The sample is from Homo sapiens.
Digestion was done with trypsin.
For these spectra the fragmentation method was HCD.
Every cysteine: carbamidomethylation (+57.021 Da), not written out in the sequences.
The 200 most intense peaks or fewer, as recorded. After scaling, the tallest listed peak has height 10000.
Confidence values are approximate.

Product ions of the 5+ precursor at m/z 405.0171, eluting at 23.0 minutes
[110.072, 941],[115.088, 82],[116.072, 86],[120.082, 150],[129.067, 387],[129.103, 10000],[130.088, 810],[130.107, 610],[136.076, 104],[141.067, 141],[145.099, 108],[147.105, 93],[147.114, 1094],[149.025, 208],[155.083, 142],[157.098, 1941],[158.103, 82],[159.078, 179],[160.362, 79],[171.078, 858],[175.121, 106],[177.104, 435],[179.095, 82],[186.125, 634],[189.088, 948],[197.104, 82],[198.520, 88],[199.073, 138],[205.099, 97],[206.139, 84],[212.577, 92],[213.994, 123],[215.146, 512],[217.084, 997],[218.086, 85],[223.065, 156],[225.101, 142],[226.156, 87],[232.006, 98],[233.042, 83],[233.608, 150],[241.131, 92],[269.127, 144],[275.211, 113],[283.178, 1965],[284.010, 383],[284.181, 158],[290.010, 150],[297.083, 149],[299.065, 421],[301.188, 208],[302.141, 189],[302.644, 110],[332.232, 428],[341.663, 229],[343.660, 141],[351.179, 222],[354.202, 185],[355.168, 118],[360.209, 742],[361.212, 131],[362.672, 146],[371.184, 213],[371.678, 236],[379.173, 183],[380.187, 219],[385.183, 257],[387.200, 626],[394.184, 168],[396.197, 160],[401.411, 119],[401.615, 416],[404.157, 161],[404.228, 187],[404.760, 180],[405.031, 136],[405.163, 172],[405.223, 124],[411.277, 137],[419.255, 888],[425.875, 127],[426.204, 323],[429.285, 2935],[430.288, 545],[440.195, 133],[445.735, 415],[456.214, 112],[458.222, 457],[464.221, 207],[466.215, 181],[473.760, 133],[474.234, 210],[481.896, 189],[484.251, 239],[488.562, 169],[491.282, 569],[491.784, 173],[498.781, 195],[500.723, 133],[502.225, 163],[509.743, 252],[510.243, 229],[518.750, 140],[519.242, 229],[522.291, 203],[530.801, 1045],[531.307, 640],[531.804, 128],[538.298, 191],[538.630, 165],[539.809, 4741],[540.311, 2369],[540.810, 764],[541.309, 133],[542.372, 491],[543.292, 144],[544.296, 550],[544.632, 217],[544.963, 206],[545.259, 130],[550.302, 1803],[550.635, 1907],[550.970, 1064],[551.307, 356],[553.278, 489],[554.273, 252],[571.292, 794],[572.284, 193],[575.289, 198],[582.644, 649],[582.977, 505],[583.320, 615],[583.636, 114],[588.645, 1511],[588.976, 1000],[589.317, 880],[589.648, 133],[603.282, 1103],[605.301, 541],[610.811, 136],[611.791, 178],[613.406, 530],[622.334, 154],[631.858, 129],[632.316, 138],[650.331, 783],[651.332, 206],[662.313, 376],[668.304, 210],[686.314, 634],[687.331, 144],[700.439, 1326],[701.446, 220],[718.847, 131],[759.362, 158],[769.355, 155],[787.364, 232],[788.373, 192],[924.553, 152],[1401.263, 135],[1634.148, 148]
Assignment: GVTDTREPSPGSHSALPGKK
Probability correct: 99%
Alternative assignments: nothing close
Modifications: none
Precursor mass error: +7.6 ppm
Share of listed intensity explained: 69%
Bonds covered: 15 of 19
Source protein: Centrosomal protein of 72 kDa (CEP72, Q9P209)
Taxon: Homo sapiens
Precursor neutral mass: 2020.049 Da
Residues the ladder does not order: G1-V2, T5-E7, G11-S12
Peak labels: 129.103 is a2+, 539.809 is y11++, 429.285 is y4+, 540.311 is y11++ iso1, 283.178 is internal PGK, 157.098 is b2+, 550.635 is y16+++ iso1, 550.302 is y16+++, 588.645 is y17+++, 700.439 is y7+, 147.114 is y1+, 550.970 is y16+++ iso2, 530.801 is y11-H2O++, 588.976 is y17+++ iso1, 217.084 is internal TD, 189.088 is internal TD-CO, 110.072 is imm(H), 419.255 is y8++, 130.088 is y1-NH3+, 540.810 is y11++ iso2, 360.209 is y11+++, 531.307 is y11-H2O++ iso1, 186.125 is internal GK, 387.200 is internal TRE, 583.320 is y12++, 130.107 is a2+ iso1, 491.282 is y10++, 430.288 is y4+ iso1, 613.406 is y6+, 215.146 is y4++, 542.372 is y5+, 332.232 is y3+, 401.615 is p-NH3^5, 551.307 is y16+++ iso3, 426.204 is internal PSPGS, 371.678 is b7-NH3++, 701.446 is y7+ iso1, 380.187 is b7++, 371.184 is b7-H2O++, 474.234 is internal TDTR, 379.173 is internal PGSH, 159.078 is internal SA, 491.784 is y10++ iso1, 284.181 is internal PGK iso1, 759.362 is b7+, 622.334 is y18+++, 155.083 is internal PG, 225.101 is internal SH, 141.067 is internal SA-H2O, 199.073 is internal TD-H2O, 411.277 is y4-H2O+, 541.309 is y11++ iso3, 631.858 is y13++, 531.804 is y11-H2O++ iso2, 401.411 is p-H2O^5, 355.168 is b4-H2O+, 275.211 is y2+, 456.214 is b5-H2O+, 218.086 is internal TD iso1, 197.104 is internal SH-CO, 158.103 is b2+ iso1